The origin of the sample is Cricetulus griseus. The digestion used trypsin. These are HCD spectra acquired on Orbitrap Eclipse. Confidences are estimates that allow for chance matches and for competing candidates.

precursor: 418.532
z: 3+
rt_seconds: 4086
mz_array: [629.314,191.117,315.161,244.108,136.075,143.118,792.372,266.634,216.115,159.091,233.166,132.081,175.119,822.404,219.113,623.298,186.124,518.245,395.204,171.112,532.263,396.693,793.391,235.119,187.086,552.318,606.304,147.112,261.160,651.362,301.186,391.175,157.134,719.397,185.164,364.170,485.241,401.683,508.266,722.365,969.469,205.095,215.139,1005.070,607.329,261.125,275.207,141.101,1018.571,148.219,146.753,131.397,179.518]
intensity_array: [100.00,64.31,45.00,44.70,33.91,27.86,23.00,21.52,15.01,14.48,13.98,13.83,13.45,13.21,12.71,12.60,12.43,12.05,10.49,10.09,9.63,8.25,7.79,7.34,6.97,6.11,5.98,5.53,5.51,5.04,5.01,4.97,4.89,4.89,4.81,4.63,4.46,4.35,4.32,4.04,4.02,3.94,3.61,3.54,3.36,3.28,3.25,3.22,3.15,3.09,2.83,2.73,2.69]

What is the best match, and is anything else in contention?
AFGWYPHYGR, 99%

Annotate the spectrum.
136.075 imm(Y) | 159.091 imm(W) | 175.119 y1 | 191.117 a2 | 205.095 internal FG | 216.115 internal GW-CO | 219.113 b2 | 235.119 internal PH | 244.108 internal GW | 261.125 internal YP | 266.634 y4^2+ | 315.161 y5^2+ | 391.175 internal FGW | 395.204 y3 | 396.693 y6^2+ | 518.245 y8^2+ | 532.263 y4 | 629.314 y5 | 792.372 y6

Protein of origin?
Lactadherin isoform X5 (Mfge8, A0A9J7JJT4), residues 364 to 373; the same sequence is also encoded elsewhere (other genes: 1).

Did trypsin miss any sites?
No missed cleavages.